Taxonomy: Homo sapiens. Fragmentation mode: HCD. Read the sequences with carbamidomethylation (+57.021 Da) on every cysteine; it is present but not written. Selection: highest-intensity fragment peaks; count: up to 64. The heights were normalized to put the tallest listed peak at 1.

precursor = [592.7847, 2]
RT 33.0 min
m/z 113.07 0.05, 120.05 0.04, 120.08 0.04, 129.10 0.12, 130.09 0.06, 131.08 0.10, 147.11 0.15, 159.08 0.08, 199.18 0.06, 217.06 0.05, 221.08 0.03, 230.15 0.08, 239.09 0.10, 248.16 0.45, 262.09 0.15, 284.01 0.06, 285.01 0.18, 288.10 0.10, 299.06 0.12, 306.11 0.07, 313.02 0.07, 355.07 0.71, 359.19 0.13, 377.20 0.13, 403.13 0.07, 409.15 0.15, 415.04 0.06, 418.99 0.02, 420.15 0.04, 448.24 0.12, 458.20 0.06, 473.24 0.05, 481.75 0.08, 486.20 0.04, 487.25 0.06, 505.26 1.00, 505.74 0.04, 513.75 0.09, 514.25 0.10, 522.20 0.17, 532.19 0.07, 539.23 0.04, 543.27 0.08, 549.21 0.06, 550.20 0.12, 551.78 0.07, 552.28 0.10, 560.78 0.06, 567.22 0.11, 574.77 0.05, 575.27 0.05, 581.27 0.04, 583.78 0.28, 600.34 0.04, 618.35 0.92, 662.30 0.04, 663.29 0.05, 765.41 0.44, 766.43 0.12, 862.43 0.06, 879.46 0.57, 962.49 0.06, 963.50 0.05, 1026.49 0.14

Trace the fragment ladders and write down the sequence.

At charge 2+, a precursor m/z of 592.7847 gives a neutral mass of 1183.555 Da.

Series: y; read from: C-terminus; start: water plus a proton (19.018):
y1 147.11: +128.09 = K
y2 248.16: +101.05 = T
y3 377.20: +129.04 = E
y4 448.24: +71.04 = A
y5 505.26: +57.02 = G
y6 618.35: +113.09 = L/I
y7 765.41: +147.06 = F
y8 879.46: +114.05 = N
y9 1026.49: +147.03 = M(+15.99)
Remainder from the last y ion to MH+: 158.07 = a gap, perhaps A + S, or G + T

Here is the b series, read from the N-terminus and starting from a proton (1.007):
b2 159.08: +158.07 = a gap, perhaps A + S, or G + T
b3 306.11: +147.03 = M(+15.99)
b4 420.15: +114.04 = N
b5 567.22: +147.07 = F

The steps fix <gap 158.07>M[+15.9949]NFLGAETK, where a mass stands for residues that they leave open. L = Leu or Ile.

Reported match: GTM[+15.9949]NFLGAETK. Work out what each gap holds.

- GT: calculated 158.069, observed 158.07
Whole peptide: calculated 1183.554 Da, measured 1183.555.

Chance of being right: 0.99
Annotated peaks:
y1 +K 147.11
y2 +T 248.16
y3 +E 377.20
y4 +A 448.24
y5 +G 505.26
y6 +L 618.35
y7 +F 765.41
y8 +N 879.46
y9 +M[+15.9949] 1026.49
y9++ 513.75
b2 +GT 159.08
b3 +M[+15.9949] 306.11
b4 +N 420.15
b5 +F 567.22
y1-H2O 129.10
y1-NH3 130.09
y2-H2O 230.15
y3-H2O 359.19
y5-H2O 487.25
y6-H2O 600.34
y8-NH3 862.43
y9-CH4SO++ 481.75
b3-H2O 288.10
b4-NH3 403.13
b5-H2O 549.21
b5-NH3 550.20
b6-H2O 662.30
b6-NH3 663.29
a2 131.08
a5 539.23
p-CH4SO++ 560.78
p-H2O++ 583.78
internal-M[+15.9949]N 262.09
internal-M[+15.9949]NF 409.15
immonium F 120.08
y9++ iso1 514.25